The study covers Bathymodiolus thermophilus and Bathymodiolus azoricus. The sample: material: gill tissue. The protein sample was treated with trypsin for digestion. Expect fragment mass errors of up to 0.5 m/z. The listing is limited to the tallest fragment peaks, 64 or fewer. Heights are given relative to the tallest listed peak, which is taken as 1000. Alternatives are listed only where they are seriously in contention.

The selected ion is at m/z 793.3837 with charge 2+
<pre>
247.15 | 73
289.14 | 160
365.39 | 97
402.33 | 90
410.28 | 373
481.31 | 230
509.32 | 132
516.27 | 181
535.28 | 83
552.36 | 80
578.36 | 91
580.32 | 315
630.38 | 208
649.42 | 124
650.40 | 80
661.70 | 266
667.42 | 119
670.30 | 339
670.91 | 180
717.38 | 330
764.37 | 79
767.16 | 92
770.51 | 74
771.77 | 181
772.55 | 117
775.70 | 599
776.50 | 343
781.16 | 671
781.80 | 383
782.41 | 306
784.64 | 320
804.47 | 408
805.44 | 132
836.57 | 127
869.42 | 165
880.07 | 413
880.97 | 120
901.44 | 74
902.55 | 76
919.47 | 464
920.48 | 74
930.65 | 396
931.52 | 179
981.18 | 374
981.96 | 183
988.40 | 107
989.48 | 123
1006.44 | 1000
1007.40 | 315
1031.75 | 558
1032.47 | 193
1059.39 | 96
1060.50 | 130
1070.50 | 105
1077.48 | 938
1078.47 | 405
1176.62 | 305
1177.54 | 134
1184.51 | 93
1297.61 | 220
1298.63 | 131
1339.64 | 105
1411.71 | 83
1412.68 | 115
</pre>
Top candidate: VFYVASDSSNNLNR
Match confidence: 0.99
Modifications: none
Monoisotopic mass: 1584.7532 Da
Error: -0.2 ppm
Share of listed intensity explained: 60%
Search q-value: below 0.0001
Observed mass: 1584.753 Da
Order taken from the database: V1-F2
Ions assigned: 289.14 [y2], 402.33 [y3], 516.27 [y4], 630.38 [y5], 717.38 [y6], 804.47 [y7], 919.47 [y8], 1006.44 [y9], 1077.48 [y10], 1176.62 [y11], 1339.64 [y12], 670.30 [y12²⁺], 247.15 [b2], 410.28 [b3], 509.32 [b4], 580.32 [b5], 667.42 [b6], 782.41 [b7], 869.42 [b8], 1070.50 [b10], 1184.51 [b11], 1297.61 [b12], 1411.71 [b13], 901.44 [y8-H2O], 902.55 [y8-NH3], 988.40 [y9-H2O], 989.48 [y9-NH3], 1060.50 [y10-NH3], 649.42 [b6-H2O], 764.37 [b7-H2O], 481.31 [a4], 552.36 [a5], 784.64 [precursor-H2O²⁺], 805.44 [y7 isotope], 920.48 [y8 isotope], 1007.40 [y9 isotope], 1078.47 [y10 isotope], 1177.54 [y11 isotope], 1298.63 [b12 isotope]